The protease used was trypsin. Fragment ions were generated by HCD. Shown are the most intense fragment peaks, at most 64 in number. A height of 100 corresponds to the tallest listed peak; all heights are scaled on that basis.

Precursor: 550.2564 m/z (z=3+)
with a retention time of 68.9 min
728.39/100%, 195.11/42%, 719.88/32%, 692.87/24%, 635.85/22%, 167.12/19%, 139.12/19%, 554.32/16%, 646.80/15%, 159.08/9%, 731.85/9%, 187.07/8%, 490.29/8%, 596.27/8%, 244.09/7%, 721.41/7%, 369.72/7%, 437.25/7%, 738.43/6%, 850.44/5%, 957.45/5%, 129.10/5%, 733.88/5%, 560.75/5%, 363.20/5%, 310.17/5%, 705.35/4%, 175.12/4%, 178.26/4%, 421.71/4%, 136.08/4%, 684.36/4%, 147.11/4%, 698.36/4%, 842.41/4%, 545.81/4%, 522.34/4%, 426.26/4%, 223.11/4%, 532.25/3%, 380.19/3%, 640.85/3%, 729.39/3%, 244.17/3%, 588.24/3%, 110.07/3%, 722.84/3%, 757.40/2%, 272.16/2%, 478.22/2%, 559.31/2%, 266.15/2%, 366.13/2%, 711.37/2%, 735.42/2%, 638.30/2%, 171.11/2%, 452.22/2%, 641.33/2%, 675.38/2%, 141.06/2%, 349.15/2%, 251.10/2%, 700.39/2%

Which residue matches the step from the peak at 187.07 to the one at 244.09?
The gap comes to 57.02. The residue that fits is glycine (G), residue mass 57.02.

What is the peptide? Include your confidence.
DAGLTAYN(+0.98)HNIDTSR
Estimated confidence: high, 99%
Other possibilities: none close

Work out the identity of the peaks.
646.80 (y11 2+) | 159.08 (a2) | 731.85 (y13 2+) | 187.07 (b2) | 596.27 (y10 2+) | 244.09 (b3) | 957.45 (y8) | 560.75 (y9 2+) | 363.20 (y3) | 705.35 (y6) | 175.12 (y1) | 421.71 (y7 2+) | 136.08 (immonium Y) | 842.41 (y7) | 110.07 (immonium H) | 722.84 (y13-H2O 2+) | 478.22 (y4)